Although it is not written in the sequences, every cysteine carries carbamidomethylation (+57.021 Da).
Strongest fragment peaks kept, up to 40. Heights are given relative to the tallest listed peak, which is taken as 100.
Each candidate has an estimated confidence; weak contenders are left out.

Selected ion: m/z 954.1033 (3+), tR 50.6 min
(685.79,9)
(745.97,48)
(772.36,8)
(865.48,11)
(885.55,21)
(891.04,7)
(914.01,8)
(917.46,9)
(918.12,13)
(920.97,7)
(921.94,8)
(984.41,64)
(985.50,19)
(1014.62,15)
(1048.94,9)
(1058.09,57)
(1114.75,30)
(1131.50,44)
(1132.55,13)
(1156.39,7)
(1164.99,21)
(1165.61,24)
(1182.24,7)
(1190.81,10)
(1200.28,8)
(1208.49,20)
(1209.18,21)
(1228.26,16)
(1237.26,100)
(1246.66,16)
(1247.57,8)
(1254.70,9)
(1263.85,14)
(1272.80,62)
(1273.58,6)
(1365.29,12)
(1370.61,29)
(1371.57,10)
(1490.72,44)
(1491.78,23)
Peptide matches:
1. MGQAGSTISNSHAQPFDFPDDS(-h2o)QNAKK (40%)
2. MGQAGSTISNSHAQPFDFPDD(-h2o)SQNAKK (35%)
3. MGQAGSTISNSHAQPFDFPD(-h2o)DSQNAKK (10%)
4. anything else (15%)
These differ only in where the modification sits.
Protein match: Gap junction alpha-1 protein (Gja1, P23242)
Taxon: Mus musculus
Precursor neutral mass: 2859.288 Da
Annotated peaks for the first candidate: [(685.79, "b14²⁺"), (745.97, "y13²⁺"), (772.36, "y7"), (865.48, "b17²⁺"), (914.01, "y16²⁺"), (984.41, "y9"), (985.50, "y9+i"), (1014.62, "y18²⁺"), (1048.94, "y19-H2O²⁺"), (1058.09, "y19²⁺"), (1114.75, "y20²⁺"), (1131.50, "y10"), (1132.55, "y10+i"), (1164.99, "y21²⁺"), (1208.49, "y22²⁺"), (1228.26, "y23-H2O²⁺"), (1237.26, "y23²⁺"), (1246.66, "y11"), (1247.57, "y11+i"), (1272.80, "y24²⁺"), (1365.29, "y26²⁺"), (1370.61, "b14"), (1371.57, "b14+i"), (1490.72, "y13"), (1491.78, "y13+i")]

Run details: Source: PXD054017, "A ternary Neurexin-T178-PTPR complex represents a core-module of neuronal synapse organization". Species in the dataset: Mus musculus and Rattus norvegicus. Sample details: material: brain membrane fraction; treatment: affinity purification with anti-TAFA1; method: Orbitrap Elite, CID top10. Peptides were generated by digestion with trypsin. Fragmentation was carried out by CID. Fragment m/z values are accurate only to about 0.5.